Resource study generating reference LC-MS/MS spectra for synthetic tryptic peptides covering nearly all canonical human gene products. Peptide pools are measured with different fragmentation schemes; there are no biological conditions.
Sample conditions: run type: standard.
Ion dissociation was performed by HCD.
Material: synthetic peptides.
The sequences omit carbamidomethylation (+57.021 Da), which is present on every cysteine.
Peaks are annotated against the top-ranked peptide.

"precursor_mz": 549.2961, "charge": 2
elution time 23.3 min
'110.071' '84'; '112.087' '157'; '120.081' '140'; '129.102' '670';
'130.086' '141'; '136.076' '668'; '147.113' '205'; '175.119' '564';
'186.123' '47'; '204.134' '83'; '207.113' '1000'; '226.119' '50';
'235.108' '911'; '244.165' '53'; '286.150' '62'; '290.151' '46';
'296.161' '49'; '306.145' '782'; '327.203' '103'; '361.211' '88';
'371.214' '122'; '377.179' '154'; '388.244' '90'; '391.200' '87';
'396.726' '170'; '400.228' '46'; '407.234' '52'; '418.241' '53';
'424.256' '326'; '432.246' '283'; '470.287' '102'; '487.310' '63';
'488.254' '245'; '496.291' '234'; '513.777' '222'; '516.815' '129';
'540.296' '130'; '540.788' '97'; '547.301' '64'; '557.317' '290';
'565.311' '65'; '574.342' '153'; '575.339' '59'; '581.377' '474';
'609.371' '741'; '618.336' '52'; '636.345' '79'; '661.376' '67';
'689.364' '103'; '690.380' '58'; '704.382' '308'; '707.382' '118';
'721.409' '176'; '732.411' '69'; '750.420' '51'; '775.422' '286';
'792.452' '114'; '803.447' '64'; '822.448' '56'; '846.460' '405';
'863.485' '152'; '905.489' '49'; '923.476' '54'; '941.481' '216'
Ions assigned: {"R-NH3 immonium": 112.087, "F immonium": 120.081, "Y immonium": 136.076, "y1": 175.119, "a2": 207.113, "b2": 235.108, "int(AAF)": 290.151, "b3": 306.145, "y6 2+": 361.211, "y3-NH3": 371.214, "b4": 377.179, "y3": 388.244, "int(FSVG)": 391.200, "y7 2+": 396.726, "int(SVGR)": 400.228, "y8 2+": 432.246, "y4-NH3": 470.287, "y4": 487.310, "y9 2+": 513.777, "p-H2O 2+": 540.296, "p-NH3 2+": 540.788, "y5-NH3": 557.317, "y5": 574.342, "y6-NH3": 704.382, "y6": 721.409, "y7-NH3": 775.422, "y7": 792.452, "y8-NH3": 846.460, "y8": 863.485, "b9": 923.476}
First choice: AYAAFSVGRR (99%)
Mods: none; Molecular formula: C49H76N16O13; Mass error: -0.1 ppm; Bonds covered: 8 of 9